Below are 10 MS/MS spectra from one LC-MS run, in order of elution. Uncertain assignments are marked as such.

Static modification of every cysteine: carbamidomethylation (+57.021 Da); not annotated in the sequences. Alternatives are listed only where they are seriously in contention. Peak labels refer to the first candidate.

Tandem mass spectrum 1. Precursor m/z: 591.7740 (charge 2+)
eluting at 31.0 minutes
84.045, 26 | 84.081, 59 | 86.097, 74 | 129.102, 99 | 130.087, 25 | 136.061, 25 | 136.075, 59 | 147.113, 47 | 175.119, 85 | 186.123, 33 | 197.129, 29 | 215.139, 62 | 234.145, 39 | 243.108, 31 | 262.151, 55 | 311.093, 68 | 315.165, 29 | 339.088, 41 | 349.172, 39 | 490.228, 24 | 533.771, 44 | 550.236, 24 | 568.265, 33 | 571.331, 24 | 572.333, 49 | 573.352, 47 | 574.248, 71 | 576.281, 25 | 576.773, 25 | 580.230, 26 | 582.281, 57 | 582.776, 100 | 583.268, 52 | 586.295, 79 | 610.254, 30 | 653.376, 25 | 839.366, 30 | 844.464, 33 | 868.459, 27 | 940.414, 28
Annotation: 175.119 y1 | 262.151 y2 | 844.464 y7 | 339.088 b3 | 580.230 b5 | 586.295 y5-NH3 | 490.228 y8-H2O^2 | 311.093 a3 | 582.776 precursor-H2O^2 | 583.268 precursor-NH3^2 | 315.165 internal-QVS | 84.045 imm. Q-NH3 | 86.097 imm. L/I
Match: ANEQLNQVSR with an aluminium ion in place of three protons (+23.958 Da); the site is not settled (low, 40%); alternatively something else (low, 60%)

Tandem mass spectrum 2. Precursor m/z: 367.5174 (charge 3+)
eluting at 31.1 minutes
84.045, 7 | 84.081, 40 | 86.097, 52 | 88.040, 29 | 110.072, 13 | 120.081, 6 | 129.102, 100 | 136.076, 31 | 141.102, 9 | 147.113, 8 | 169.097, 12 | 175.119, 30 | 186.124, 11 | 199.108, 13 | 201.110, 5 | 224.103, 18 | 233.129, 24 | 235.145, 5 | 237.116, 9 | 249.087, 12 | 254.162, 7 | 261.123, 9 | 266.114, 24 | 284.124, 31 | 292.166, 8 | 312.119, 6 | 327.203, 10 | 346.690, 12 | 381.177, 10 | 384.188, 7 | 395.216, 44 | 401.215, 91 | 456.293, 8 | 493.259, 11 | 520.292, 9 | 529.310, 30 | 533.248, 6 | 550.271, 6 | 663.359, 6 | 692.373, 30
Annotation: 175.119 y1 | 401.215 y3 | 201.110 y3^2 | 529.310 y4 | 692.373 y5 | 346.690 y5^2 | 395.216 y6^2 | 493.259 y8^2 | 312.119 b3 | 384.188 y3-NH3 | 88.040 a1 | 284.124 a3 | 233.129 internal-PY-CO | 261.123 internal-PY | 292.166 internal-YK | 84.045 imm. E-H2O | 84.081 imm. K-NH3 | 136.076 imm. Y
Match: DN[-17.0265]VPYKPER (moderate, 75%); alternatively something else (very low, 25%)

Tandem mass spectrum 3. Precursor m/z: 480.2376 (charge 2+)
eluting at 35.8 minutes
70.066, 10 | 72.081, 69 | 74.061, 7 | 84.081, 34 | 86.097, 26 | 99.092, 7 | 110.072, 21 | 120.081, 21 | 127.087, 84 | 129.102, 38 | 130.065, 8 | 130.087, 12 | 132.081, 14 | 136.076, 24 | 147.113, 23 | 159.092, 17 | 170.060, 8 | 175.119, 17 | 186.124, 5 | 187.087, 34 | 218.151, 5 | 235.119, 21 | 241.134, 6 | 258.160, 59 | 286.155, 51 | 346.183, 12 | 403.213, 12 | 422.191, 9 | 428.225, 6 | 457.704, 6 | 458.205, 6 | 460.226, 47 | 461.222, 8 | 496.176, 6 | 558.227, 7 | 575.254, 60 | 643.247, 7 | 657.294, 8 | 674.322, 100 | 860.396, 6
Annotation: 175.119 y1 | 346.183 y3 | 460.226 y4 | 575.254 y5 | 674.322 y6 | 860.396 y7 | 286.155 b2 | 558.227 y5-NH3 | 657.294 y6-NH3 | 422.191 y7-NH3^2 | 258.160 a2 | 72.081 imm. V | 159.092 imm. W
Match: VWVN[+0.9840]NGNR (moderate, 70%); alternatively VWVNN[+0.9840]GNR (very low, 25%)
The fragments leave the site open.

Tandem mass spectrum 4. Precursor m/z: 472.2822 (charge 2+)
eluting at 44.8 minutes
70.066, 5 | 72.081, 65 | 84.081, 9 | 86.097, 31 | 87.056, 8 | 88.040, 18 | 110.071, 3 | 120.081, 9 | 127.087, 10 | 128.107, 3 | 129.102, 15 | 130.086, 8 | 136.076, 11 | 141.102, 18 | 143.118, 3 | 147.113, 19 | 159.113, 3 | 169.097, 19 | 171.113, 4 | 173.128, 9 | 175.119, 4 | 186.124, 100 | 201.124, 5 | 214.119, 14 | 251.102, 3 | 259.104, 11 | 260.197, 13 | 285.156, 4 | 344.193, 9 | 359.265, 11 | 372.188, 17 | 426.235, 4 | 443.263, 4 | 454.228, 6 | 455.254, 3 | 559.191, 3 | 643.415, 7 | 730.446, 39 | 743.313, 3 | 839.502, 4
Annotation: 147.113 y1 | 260.197 y2 | 359.265 y3 | 643.415 y6 | 730.446 y7 | 214.119 b2 | 129.102 y1-H2O | 130.086 y1-NH3 | 87.056 a1 | 186.124 a2 | 259.104 internal-SGN | 285.156 internal-GNI | 372.188 internal-SGNI | 72.081 imm. V | 84.081 imm. K-NH3 | 86.097 imm. L/I
Match: NVSGNIVLK (very high, 99%)
PTMs: none
Molecular formula: C41H74N12O13
Backbone bonds with an ion: 5 of 8

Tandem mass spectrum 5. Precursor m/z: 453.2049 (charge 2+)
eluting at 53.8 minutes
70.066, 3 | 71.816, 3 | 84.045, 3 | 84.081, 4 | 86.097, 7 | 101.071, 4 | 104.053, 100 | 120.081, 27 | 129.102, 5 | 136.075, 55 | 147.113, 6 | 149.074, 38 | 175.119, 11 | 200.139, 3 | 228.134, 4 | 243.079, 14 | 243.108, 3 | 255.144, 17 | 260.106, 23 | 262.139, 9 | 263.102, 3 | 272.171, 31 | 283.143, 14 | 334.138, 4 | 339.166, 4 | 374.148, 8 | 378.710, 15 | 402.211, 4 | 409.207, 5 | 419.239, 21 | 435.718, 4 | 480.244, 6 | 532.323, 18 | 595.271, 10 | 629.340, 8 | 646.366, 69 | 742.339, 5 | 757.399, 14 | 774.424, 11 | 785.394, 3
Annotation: 147.113 y1 | 262.139 y2 | 409.207 y3 | 480.244 y4 | 595.271 y5 | 742.339 y6 | 129.102 y1-H2O | 283.143 a2 | 334.138 internal-FDA | 84.081 imm. K-NH3 | 120.081 imm. F | 136.075 imm. Y
Match: YFDAFDK (high, 95%)
PTMs: none
Molecular formula: C44H56N8O13
Backbone bonds with an ion: 6 of 6

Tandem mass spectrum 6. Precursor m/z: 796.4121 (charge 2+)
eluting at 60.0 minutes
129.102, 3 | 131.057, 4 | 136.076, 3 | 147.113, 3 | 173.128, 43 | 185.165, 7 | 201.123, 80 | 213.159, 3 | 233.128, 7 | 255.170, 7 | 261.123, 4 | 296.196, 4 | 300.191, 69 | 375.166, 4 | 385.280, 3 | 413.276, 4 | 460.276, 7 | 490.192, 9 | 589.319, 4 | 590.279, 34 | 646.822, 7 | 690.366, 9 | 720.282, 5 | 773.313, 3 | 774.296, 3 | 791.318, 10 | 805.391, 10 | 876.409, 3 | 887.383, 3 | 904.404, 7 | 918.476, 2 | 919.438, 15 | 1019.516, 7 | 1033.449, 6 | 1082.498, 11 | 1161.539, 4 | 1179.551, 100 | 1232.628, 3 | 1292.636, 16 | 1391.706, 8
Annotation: 147.113 y1 | 805.391 y7 | 918.476 y8 | 1019.516 y9 | 1232.628 y11 | 129.102 y1-H2O | 261.123 y2-NH3
Match: TGSINVTLGNNIEMK selected as M+1 (moderate, 80%); alternatively something else (very low, 20%)

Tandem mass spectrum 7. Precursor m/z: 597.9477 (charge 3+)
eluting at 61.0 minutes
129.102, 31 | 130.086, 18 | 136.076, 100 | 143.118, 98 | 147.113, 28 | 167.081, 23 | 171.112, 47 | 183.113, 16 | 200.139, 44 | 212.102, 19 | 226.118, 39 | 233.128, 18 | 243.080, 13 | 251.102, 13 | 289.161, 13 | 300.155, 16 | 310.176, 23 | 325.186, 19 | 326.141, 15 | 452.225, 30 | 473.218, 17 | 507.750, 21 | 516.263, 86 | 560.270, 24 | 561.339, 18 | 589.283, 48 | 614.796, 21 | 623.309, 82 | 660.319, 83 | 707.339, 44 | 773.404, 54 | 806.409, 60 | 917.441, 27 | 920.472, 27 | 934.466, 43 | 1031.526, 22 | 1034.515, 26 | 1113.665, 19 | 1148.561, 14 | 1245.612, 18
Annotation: 289.161 y2 | 452.225 y3 | 589.283 y4 | 660.319 y5 | 773.404 y6 | 920.472 y7 | 1034.515 y8 | 1148.561 y9 | 1245.612 y10 | 623.309 y10^2 | 171.112 b2 | 300.155 b3 | 614.796 y10-NH3^2 | 143.118 a2 | 212.102 internal-PN | 136.076 imm. Y
Match: AVEMDPNNFIAHYNR selected as M+1 (very high, 99%)
PTMs: none
Molecular formula: C78H115N23O24S
Backbone bonds with an ion: 11 of 14

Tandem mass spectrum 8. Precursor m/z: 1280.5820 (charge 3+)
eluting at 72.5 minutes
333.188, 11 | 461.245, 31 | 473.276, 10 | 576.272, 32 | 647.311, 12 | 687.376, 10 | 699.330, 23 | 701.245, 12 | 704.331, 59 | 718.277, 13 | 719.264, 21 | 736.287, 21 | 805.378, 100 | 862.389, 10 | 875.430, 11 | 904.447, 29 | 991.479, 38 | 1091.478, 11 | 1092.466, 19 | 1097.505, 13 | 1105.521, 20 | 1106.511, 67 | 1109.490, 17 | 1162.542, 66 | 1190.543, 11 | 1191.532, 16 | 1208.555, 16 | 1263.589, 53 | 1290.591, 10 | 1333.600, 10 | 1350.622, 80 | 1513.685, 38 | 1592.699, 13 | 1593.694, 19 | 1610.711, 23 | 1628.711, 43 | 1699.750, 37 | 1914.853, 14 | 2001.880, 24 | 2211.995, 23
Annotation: 333.188 y3 | 461.245 y4 | 576.272 y5 | 647.311 y6 | 704.331 y7 | 805.378 y8 | 904.447 y9 | 991.479 y10 | 1105.521 y11 | 1162.542 y12 | 1263.589 y13 | 1350.622 y14 | 1513.685 y15 | 1628.711 y16 | 1699.750 y17 | 1914.853 y19 | 2001.880 y20 | 2211.995 y22 | 1106.511 y22^2 | 736.287 b7 | 1109.490 b10 | 1208.555 b11 | 1333.600 y14-NH3 | 1610.711 y16-H2O | 1097.505 y22-H2O^2 | 718.277 b7-H2O | 719.264 b7-NH3 | 1091.478 b10-H2O | 1092.466 b10-NH3 | 1190.543 b11-H2O | 1191.532 b11-NH3 | 1290.591 b12-NH3 | 473.276 internal-PLYV
Match: SFDGNNTPLYVVDGM[+15.9949]PISSQADYSTGNSVTGADQASR selected as M+2 (high, 95%)
PTMs: oxidation on M15
Molecular formula: C160H245N45O63S
Backbone bonds with an ion: 21 of 36

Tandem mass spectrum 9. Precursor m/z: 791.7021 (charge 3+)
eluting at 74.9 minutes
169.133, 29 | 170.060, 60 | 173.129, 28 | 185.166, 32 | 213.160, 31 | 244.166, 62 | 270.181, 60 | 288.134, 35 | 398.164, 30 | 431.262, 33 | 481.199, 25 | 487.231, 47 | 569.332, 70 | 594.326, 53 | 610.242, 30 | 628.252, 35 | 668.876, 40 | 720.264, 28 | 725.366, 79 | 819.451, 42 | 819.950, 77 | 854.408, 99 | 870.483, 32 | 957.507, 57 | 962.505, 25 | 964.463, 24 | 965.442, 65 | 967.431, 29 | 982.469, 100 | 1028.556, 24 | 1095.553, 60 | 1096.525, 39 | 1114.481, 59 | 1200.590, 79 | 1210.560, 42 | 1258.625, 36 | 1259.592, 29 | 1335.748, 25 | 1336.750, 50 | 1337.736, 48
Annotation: 431.262 y4 | 594.326 y5 | 725.366 y6 | 854.408 y7 | 982.469 y8 | 1095.553 y9 | 1258.625 y10 | 288.134 b2 | 487.231 b4 | 1114.481 b10 | 964.463 y8-H2O | 965.442 y8-NH3 | 967.431 b9-H2O
Match: WTAQPDGQTEYLQEMYNAVK selected as M+1 (high, 90%)
PTMs: none
Molecular formula: C105H154N26O35S
Backbone bonds with an ion: 9 of 19

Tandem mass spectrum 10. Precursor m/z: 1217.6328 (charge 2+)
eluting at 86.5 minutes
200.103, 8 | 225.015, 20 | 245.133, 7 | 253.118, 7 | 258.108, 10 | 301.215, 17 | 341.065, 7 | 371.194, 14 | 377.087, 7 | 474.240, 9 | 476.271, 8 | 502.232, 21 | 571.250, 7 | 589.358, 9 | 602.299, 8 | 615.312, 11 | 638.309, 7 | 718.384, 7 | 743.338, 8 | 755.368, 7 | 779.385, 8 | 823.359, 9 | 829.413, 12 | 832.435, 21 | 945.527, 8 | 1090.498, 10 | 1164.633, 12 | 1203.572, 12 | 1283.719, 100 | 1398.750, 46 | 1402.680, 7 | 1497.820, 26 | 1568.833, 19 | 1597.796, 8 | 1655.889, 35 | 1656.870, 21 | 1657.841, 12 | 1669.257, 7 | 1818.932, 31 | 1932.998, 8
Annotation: 476.271 y4 | 589.358 y5 | 718.384 y6 | 832.435 y7 | 945.527 y8 | 1283.719 y11 | 1398.750 y12 | 1497.820 y13 | 1568.833 y14 | 1655.889 y15 | 1818.932 y16 | 245.133 b2 | 502.232 b5 | 615.312 b6 | 474.240 a5 | 258.108 internal-AGE | 371.194 internal-LAGE
Match: MLAGEIYSAVDPQLINELTEVK selected as M+1 (very high, 99%)
PTMs: none
Molecular formula: C108H177N25O36S
Backbone bonds with an ion: 13 of 21

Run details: The biological source of the sample is Segatella baroniae B14. The sample: strain: B14; material: cells; medium: M2-B. The protease here was trypsin. Fragmentation by HCD; spectra measured on Q Exactive HF.